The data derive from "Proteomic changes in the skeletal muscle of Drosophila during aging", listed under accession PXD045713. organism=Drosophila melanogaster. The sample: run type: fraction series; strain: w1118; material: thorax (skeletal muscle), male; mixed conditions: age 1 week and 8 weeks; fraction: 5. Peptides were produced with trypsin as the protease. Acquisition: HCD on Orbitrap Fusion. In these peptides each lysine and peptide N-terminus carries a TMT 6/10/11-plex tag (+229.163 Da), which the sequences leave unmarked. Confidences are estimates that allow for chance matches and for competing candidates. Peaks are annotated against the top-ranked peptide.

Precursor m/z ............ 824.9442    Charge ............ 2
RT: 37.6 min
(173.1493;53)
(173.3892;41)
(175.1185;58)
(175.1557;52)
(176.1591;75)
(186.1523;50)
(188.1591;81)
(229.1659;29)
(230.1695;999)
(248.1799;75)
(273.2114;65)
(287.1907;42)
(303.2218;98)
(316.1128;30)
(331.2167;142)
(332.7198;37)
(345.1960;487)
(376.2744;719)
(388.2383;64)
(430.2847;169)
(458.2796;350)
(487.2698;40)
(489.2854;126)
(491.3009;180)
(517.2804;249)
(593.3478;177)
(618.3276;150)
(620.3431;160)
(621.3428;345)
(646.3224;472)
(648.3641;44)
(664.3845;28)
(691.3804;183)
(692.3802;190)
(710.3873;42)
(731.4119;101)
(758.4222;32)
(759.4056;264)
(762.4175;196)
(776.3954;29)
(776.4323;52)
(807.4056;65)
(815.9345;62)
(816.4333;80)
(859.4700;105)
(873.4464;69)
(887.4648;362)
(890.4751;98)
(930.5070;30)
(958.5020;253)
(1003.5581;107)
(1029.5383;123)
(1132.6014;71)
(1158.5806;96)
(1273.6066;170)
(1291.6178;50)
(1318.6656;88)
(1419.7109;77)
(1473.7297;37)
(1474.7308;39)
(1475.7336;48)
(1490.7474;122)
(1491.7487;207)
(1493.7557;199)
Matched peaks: 376.2744 = y1 +K, 491.3009 = y2 +D, 620.3431 = y3 +E, 691.3804 = y4 +A, 762.4175 = y5 +A, 890.4751 = y6 +Q, 1003.5581 = y7 +L, 1132.6014 = y8 +E, 1318.6656 = y10 +GE, 331.2167 = b1 +T, 388.2383 = b2 +G, 517.2804 = b3 +E, 646.3224 = b4 +E, 759.4056 = b5 +L, 887.4648 = b6 +Q, 958.5020 = b7 +A, 1029.5383 = b8 +A, 1158.5806 = b9 +E, 1273.6066 = b10 +D, 873.4464 = y6-NH3, 303.2218 = a1, 489.2854 = a3, 618.3276 = a4, 731.4119 = a5, 859.4700 = a6, 930.5070 = a7, 815.9345 = parent-H2O(2+), 816.4333 = parent-NH3(2+), 316.1128 = internal GEE, 230.1695 = whole tag
Matches:
  TGEELQAAEDK, probability 99%
Theoretical neutral mass: 1647.8721 Da; Precursor error: +1.0 ppm; Share of listed intensity explained: 63%; Cleavages seen: 10 of 10; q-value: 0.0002; Order taken from the database: none